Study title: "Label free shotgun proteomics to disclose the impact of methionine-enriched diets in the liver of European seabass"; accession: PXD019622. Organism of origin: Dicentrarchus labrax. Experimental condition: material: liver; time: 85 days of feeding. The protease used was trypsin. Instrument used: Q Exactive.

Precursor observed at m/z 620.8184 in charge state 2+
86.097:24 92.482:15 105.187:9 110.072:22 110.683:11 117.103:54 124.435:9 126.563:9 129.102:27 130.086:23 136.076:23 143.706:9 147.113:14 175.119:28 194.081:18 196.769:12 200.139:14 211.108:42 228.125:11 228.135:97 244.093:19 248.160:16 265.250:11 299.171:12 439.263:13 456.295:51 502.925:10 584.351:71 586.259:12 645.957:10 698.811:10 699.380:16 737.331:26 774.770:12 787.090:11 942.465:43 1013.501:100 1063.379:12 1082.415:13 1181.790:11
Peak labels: y1 175.119, y4 456.295, y5 584.351, y6 699.380, y8 942.465, y9 1013.501, b2 228.135, b3 299.171, y4-NH3 439.263, b2-NH3 211.108, a2 200.139, internal-NE 244.093, immonium L/I 86.097
Candidate sequences:
1) VQANEDQPAIR (99%)
PTMs: none
Calculated mass: 1239.6208 Da
Mass error: +1.2 ppm
Share of listed intensity explained: 56%
Bond coverage: 6 of 10
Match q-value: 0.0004
Source protein: Bile salt export pump (LOC127378842, A0A8C4HBF1)
Protein positions: 44-54
Species: Dicentrarchus labrax
Measured neutral mass: 1239.622 Da